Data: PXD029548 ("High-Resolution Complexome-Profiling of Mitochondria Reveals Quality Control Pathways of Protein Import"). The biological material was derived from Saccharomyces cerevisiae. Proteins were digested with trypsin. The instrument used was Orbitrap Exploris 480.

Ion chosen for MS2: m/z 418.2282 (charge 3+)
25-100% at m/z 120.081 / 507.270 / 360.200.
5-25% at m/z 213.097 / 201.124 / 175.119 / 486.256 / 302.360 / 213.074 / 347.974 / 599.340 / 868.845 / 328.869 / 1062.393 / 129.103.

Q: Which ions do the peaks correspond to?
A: immonium F at 120.081, y4 at 507.270, y3 at 360.200, a2 at 201.124, y1 at 175.119, b4 at 486.256, b5 at 599.340

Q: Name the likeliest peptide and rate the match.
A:
* DLKELFFGQR (confidence 99%)

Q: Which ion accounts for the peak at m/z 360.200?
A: The peak at m/z 360.200 belongs to y3, i.e. the last 3 residues (GQR), charge 1+.

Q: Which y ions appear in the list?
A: y1, y3 and y4.

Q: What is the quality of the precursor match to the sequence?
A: m/z (calc) = 418.2277; error = +1.3 ppm.